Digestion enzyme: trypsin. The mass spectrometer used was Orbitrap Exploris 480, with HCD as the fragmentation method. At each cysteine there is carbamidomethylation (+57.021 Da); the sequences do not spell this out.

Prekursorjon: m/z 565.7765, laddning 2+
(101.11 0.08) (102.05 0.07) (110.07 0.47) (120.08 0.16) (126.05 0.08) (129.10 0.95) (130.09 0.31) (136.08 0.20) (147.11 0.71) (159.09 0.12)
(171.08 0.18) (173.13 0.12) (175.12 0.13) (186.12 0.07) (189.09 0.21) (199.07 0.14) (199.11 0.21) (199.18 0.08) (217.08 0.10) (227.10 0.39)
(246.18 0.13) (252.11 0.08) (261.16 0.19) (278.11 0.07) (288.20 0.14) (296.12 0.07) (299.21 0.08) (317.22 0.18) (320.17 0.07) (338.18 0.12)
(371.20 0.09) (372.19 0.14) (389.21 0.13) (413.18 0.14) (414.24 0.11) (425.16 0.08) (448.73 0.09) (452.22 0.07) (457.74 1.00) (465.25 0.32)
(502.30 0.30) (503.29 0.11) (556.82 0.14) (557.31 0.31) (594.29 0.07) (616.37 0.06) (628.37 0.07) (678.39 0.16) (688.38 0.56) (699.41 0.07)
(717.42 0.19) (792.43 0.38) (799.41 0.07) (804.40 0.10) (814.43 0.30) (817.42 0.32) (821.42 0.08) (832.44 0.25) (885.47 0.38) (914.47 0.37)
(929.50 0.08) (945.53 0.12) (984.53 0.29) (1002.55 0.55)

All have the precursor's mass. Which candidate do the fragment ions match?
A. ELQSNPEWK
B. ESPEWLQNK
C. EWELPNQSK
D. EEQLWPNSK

B

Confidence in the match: 0.99
Peak identities:
  457.74 y7(2+)
  129.10 y1-H2O
  147.11 y1
  688.38 y5
  914.47 y7
  817.42 y6
  130.09 y1-NH3
  502.30 y4
  189.09 a2
  261.16 y2
  199.07 b2-H2O
  413.18 int PEW
  372.19 y3-NH3
  389.21 y3
  159.09 immonium W
  217.08 b2
  448.73 y7-H2O(2+)
  371.20 y3-H2O
  425.16 b4-H2O
  101.11 immonium K
  102.05 a1
  296.12 b3-H2O
  799.41 y6-H2O